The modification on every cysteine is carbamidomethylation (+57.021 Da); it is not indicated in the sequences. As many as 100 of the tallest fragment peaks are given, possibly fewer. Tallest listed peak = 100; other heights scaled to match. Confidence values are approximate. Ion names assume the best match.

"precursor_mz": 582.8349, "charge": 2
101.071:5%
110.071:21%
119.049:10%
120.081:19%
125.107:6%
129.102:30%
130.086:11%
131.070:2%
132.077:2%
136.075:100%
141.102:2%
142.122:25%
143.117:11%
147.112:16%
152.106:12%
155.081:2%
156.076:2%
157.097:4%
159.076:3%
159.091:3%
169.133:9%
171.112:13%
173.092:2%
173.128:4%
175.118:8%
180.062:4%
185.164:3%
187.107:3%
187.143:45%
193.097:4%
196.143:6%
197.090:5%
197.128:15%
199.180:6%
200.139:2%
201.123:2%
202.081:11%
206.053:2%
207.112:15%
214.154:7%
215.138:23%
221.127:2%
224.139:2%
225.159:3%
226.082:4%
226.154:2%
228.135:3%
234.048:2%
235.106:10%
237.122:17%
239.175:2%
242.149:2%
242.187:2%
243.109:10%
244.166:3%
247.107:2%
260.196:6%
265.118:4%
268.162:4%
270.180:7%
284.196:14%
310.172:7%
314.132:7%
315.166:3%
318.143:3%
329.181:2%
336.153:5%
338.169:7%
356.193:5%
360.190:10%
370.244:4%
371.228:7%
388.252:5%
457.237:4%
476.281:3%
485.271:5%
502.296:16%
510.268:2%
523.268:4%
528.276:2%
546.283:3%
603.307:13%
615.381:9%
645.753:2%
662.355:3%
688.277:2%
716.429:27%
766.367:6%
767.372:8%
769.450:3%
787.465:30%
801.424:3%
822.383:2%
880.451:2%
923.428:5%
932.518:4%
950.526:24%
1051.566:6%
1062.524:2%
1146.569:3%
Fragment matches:
147.112  y1
260.196  y2
388.252  y3
502.296  y4
615.381  y5
716.429  y6
787.465  y7
950.526  y8
1051.566  y9
215.138  b2
129.102  y1-H2O
130.086  y1-NH3
242.187  y2-H2O
370.244  y3-H2O
371.228  y3-NH3
485.271  y4-NH3
769.450  y7-H2O
932.518  y8-H2O
197.128  b2-H2O
360.190  b3-H2O
187.143  a2
155.081  internal AT-H2O
173.092  internal AT
200.139  internal LN-CO
207.112  internal YA-CO
214.154  internal QL-CO
228.135  internal LN
235.106  internal YA
237.122  internal TY-CO
242.149  internal QL
243.109  internal NQ
247.107  internal TY-H2O
265.118  internal TY
318.143  internal TYA-H2O
329.181  internal TLN
336.153  internal TYA
356.193  internal LNQ
457.237  internal TLNQ
101.071  imm Q
136.075  imm Y
First choice: LTYATLNQLK (secure)
Monoisotopic mass: 1163.6550 Da; Observed mass: 1163.655 Da; Order not fixed by the main ion series: none

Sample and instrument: Sample from Saccharomycopsis capsularis. Sample details: strain: NRRL Y-17639; genotype: tRNA-Leu(CAG) deletion; material: cells; treatment: sporulation condition; medium: YM agar; time: 24 days at 25 °C. Protein digestion was performed with trypsin. Mass spectrometer: Q Exactive. Multiply charged fragments may be listed at their singly charged m/z, since the data were charge-deconvoluted.